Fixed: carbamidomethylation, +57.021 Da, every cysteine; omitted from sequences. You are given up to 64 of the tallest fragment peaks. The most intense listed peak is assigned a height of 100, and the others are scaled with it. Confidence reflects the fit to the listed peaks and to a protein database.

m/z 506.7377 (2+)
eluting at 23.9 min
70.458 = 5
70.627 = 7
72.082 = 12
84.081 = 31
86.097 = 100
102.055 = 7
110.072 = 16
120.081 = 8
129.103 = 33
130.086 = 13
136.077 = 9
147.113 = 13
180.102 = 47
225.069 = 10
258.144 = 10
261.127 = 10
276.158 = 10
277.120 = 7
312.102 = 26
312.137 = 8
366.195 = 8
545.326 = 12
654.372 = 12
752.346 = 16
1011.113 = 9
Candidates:
#1 IM[+15.9949]FEAEEK (prob. 0.90)
Elemental formula: C44H69N9O16S; Precursor error: +2.5 ppm; Intensity explained: 59%; Cleavages seen: 3 of 7; Observed mass: 1011.461 Da
Peaks accounted for:
mz,ion
86.10,immonium L/I
129.10,y1-H2O
84.08,immonium K-NH3
752.35,y6
147.11,y1
130.09,y1-NH3
261.13,b2
258.14,y2-H2O
276.16,y2
120.08,immonium F
277.12,internal-FE
102.06,immonium E

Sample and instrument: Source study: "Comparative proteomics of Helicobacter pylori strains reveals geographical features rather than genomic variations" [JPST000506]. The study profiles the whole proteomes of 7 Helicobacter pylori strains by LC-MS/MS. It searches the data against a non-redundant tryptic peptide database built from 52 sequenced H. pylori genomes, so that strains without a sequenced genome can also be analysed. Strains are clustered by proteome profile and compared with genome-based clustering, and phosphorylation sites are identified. Conditions of this sample: organism: Helicobacter pylori. Digestion: trypsin.